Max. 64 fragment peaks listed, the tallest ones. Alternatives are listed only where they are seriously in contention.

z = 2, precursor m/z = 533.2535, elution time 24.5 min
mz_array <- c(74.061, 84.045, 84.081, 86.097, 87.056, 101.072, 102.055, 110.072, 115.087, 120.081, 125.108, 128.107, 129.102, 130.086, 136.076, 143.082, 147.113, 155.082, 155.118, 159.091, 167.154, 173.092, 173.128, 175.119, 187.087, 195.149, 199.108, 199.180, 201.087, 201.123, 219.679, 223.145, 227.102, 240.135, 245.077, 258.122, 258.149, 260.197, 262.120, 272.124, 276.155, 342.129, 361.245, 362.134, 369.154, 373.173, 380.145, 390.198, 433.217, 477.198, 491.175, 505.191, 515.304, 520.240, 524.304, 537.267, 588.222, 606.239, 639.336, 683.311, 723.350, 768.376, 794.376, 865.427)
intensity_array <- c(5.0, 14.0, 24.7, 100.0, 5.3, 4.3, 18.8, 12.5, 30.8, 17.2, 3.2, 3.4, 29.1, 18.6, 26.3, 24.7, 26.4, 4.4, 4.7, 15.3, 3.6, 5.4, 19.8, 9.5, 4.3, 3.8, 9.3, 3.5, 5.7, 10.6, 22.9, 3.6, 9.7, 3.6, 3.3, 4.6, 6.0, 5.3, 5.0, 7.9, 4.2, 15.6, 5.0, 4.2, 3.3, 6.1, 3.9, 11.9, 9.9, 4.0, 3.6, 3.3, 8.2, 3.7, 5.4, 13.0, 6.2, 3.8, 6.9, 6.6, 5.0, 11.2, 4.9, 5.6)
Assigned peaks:
mz,ion
147.113,y1
276.155,y2
794.376,y6
865.427,y7
433.217,y7^2
201.087,b2
272.124,b3
373.173,b4
129.102,y1-H2O
130.086,y1-NH3
258.149,y2-H2O
102.055,a1
173.092,a2
74.061,immonium T
84.045,immonium E-H2O
84.081,immonium K-NH3
87.056,immonium N
Leading candidate: EAATRNM(ox)EK [very strong]
PTMs: oxidation on M7; Chemical formula: C41H72N14O17S; Error: +0.4 ppm; Explained intensity: 29%; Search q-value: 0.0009; Order not shown by the fragments: E1-A2, R5-M7

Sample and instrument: Digestion was done with trypsin. Data were collected with HCD fragmentation on Q Exactive HF.